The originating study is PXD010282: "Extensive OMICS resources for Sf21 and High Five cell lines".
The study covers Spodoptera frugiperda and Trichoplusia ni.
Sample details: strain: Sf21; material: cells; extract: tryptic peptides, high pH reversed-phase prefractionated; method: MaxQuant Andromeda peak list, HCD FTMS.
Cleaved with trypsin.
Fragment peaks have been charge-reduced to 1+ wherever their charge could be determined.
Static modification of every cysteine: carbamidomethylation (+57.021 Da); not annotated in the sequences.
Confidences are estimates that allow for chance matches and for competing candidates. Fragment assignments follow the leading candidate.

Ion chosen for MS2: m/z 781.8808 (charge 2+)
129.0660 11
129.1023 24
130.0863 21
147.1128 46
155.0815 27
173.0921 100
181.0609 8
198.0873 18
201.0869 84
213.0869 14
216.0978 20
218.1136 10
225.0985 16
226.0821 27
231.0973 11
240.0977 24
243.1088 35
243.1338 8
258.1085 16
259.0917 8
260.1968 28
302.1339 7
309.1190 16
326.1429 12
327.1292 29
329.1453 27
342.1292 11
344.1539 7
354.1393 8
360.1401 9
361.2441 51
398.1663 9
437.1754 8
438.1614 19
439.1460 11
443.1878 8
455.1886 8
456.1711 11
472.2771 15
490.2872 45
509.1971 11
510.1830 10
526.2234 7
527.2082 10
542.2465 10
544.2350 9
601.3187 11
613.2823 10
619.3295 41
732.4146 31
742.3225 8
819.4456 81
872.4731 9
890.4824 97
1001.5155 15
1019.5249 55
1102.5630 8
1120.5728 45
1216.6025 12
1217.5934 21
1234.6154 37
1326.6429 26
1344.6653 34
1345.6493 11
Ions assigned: 147.1128 -> y(1) +K, 260.1968 -> y(2) +L, 361.2441 -> y(3) +T, 490.2872 -> y(4) +E, 619.3295 -> y(5) +E, 732.4146 -> y(6) +L, 819.4456 -> y(7) +S, 890.4824 -> y(8) +A, 1019.5249 -> y(9) +E, 1120.5728 -> y(10) +T, 1234.6154 -> y(11) +N, 201.0869 -> b(2) +AE, 329.1453 -> b(3) +Q, 443.1878 -> b(4) +N, 544.2350 -> b(5) +T, 129.1023 -> y(1)-H2O, 130.0863 -> y(1)-NH3, 472.2771 -> y(4)-H2O, 601.3187 -> y(5)-H2O, 872.4731 -> y(8)-H2O, 1001.5155 -> y(9)-H2O, 1102.5630 -> y(10)-H2O, 1216.6025 -> y(11)-H2O, 1217.5934 -> y(11)-NH3, 1344.6653 -> y(12)-H2O, 1345.6493 -> y(12)-NH3, 526.2234 -> b(5)-H2O, 527.2082 -> b(5)-NH3, 173.0921 -> a(2), 198.0873 -> internal NT-H2O, 213.0869 -> internal TE-H2O, 216.0978 -> internal NT, 231.0973 -> internal TE, 240.0977 -> internal EQ-H2O, 243.1088 -> internal QN, 243.1338 -> internal LE, 258.1085 -> internal EQ, 259.0917 -> internal EE, 302.1339 -> internal TEA, 326.1429 -> internal QNT-H2O, 342.1292 -> internal EET-H2O, 344.1539 -> internal QNT, 360.1401 -> internal EET
Putative peptide: AEQNTEASLEETLK 0.99
PTMs: none
Precursor mass error: -0.1 ppm
Intensity explained: 80%
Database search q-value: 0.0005
Neutral mass: 1561.747 Da
Stretches of unproven order: A1-E2